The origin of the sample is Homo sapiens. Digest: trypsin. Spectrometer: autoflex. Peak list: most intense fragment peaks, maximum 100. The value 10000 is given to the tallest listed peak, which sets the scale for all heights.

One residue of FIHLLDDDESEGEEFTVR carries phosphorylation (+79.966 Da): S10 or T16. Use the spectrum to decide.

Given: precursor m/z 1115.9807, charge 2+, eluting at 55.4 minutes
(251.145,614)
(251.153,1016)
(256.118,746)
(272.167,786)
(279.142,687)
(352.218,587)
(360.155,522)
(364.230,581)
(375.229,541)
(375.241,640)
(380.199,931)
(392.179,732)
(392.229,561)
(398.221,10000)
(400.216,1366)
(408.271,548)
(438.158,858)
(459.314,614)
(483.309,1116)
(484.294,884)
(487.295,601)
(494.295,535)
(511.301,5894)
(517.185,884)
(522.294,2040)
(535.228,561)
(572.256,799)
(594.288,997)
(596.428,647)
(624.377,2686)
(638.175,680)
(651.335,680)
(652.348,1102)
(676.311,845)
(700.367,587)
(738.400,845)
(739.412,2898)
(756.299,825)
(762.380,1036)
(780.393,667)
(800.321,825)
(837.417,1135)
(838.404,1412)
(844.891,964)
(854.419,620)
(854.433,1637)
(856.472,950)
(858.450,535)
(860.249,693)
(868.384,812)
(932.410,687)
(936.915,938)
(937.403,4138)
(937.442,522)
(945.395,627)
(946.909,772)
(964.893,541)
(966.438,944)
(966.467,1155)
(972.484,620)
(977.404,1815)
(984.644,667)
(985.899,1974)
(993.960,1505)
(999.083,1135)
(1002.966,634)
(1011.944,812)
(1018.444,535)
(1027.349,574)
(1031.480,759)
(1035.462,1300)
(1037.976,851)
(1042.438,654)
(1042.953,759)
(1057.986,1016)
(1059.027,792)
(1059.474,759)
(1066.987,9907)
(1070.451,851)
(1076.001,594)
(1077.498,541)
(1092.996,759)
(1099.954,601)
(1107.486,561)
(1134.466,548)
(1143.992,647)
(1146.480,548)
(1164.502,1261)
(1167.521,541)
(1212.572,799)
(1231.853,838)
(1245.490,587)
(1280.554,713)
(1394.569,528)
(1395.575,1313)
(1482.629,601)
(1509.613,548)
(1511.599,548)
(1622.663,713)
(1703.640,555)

The modification sits at S10, so the peptide is FIHLLDDDES(+79.97)EGEEFTVR. Ion(s) y_4 at 522.294, y_7 at 837.417 and y_8 at 966.467: match for S10, no match for T16.

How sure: 99%
Fragment ions: {"364.230": "internal IHL", "375.229": "y_3", "398.221": "b_3", "483.309": "a_4", "511.301": "b_4", "522.294": "y_4", "624.377": "b_5", "651.335": "y_5", "739.412": "b_6", "762.380": "y_6-H2O", "780.393": "y_6", "837.417": "y_7", "854.433": "b_7", "868.384": "y_15-H3PO4++", "936.915": "y_16-H3PO4++", "966.467": "y_8", "977.404": "y_16-NH3++", "985.899": "y_16++", "1035.462": "y_9-H3PO4", "1042.438": "y_17++", "1066.987": "precursor-H3PO4++", "1107.486": "precursor-NH3++", "1164.502": "y_10-H3PO4", "1167.521": "b_10-H3PO4", "1245.490": "y_10-NH3", "1394.569": "b_11", "1482.629": "b_13-H3PO4", "1509.613": "y_13-H3PO4", "1622.663": "y_14-H3PO4", "1703.640": "y_14-NH3"}